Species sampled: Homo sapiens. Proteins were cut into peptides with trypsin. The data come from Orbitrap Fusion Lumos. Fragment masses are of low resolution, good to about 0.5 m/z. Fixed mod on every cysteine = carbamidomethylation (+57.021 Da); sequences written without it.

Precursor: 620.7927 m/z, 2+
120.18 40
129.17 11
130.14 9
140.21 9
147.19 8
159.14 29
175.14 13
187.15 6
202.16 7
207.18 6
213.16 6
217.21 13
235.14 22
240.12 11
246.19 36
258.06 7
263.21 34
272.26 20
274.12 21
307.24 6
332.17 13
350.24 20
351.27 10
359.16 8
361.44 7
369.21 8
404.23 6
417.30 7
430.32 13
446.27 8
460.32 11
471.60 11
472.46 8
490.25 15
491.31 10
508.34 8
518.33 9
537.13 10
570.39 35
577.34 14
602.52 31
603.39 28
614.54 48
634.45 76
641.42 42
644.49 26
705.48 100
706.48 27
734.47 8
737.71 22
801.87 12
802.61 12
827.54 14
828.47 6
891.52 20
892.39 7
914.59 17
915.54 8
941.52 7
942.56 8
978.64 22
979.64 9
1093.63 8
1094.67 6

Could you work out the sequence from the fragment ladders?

In neutral form, the 2+ precursor at m/z 620.7927 has a mass of 1239.571 Da.

With water plus a proton (19.018) as the starting point, the y ladder from the C-terminus reads:
y1 175.14: +156.12 = R
y2 246.19: +71.05 = A
y4 430.32: +184.13 = perhaps A + L/I, or P + S (order unknown)
y5 577.34: +147.02 = tentatively F, or M(+15.99)
y6 634.45: +57.11 = G
y7 705.48: +71.03 = A
y8 891.52: +186.04 = W
y9 978.64: +87.12 = S
y10 1093.63: +114.99 = D
Gap between the last y ion and the whole peptide (MH+): 146.95 = F

b ions: N-terminus first, starting mass one proton (1.007):
b2 263.21: +262.20 = perhaps D + F, or D + M(+15.99), or M + M, or V + Y (order unknown)
b3 350.24: +87.03 = S

Combined: FDSWAG<147.02><184.13>AR. These steps give only the mass of each gap.

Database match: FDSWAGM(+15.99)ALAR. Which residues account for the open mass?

147.02: M(+15.99), 147.035 by calculation
184.13: AL, 184.121 by calculation
Its calculated mass is 1239.571 Da, and the precursor gives 1239.571.

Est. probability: 99%
Explained peaks: 159.14 = Imm-W | 175.14 = y1 | 235.14 = a2 | 246.19 = y2 | 263.21 = b2 | 332.17 = b3-H2O | 350.24 = b3 | 430.32 = y4 | 446.27 = y8 2+ | 508.34 = a4 | 518.33 = b4-H2O | 577.34 = y5 | 634.45 = y6 | 705.48 = y7 | 706.48 = y7 13C | 891.52 = y8 | 892.39 = y8 13C | 978.64 = y9 | 979.64 = y9 13C | 1093.63 = y10 | 1094.67 = y10 13C